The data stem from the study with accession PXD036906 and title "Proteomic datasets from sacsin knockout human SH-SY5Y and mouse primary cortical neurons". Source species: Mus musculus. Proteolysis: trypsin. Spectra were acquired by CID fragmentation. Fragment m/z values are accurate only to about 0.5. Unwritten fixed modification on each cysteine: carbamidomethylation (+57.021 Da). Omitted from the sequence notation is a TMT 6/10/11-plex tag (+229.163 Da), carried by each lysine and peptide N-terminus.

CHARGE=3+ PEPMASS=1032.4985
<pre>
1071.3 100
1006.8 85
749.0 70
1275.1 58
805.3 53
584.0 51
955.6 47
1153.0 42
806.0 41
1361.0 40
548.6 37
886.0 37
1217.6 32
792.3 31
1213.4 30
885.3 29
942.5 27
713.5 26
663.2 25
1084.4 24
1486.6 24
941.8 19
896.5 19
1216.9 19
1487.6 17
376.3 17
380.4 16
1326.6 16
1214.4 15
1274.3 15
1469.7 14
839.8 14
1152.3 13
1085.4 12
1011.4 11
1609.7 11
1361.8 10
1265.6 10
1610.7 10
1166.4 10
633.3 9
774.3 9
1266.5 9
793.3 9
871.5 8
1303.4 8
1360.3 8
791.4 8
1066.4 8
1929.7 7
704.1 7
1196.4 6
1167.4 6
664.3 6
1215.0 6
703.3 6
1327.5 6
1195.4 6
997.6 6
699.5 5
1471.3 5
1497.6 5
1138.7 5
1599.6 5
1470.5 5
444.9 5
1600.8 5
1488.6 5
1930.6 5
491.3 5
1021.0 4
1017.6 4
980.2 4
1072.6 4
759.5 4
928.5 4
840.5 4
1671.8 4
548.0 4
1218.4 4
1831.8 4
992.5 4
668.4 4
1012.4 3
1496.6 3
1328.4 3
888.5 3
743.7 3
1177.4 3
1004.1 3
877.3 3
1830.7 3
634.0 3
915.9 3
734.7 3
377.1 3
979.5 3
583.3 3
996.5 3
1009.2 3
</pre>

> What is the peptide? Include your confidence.
#1 KGDEYDVCAICLEEYEDGDK (confident)

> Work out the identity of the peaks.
{"y1": 376.3, "y1 isotope": 377.1, "b3++": 380.4, "y2": 491.3, "b6++": 584.0, "b7++": 633.3, "y4": 663.2, "y4 isotope": 664.3, "b8++": 713.5, "y10++": 743.7, "b9++": 749.0, "b3": 759.5, "y5-H2O": 774.3, "y11-H2O++": 791.4, "y5": 792.3, "y5 isotope": 793.3, "b10++": 805.3, "b11++": 885.3, "b4": 888.5, "y13++": 915.9, "b12++": 941.8, "b13++": 1006.8, "y7-H2O": 1066.4, "b14++": 1071.3, "y7": 1084.4, "y7 isotope": 1085.4, "b15++": 1153.0, "b6": 1166.4, "b6 isotope": 1167.4, "y8-H2O": 1195.4, "y8-NH3": 1196.4, "y8": 1213.4, "y8 isotope": 1214.4, "b16++": 1216.9, "b7": 1265.6, "b7 isotope": 1266.5, "b17++": 1274.3, "b18++": 1303.4, "y9": 1326.6, "y9 isotope": 1327.5, "b19++": 1361.0, "y10": 1486.6, "y10 isotope": 1487.6, "b9": 1496.6, "y11": 1599.6, "y11 isotope": 1600.8, "b10": 1609.7, "b10 isotope": 1610.7, "y13": 1830.7, "y13 isotope": 1831.8, "y14": 1929.7, "y14 isotope": 1930.6}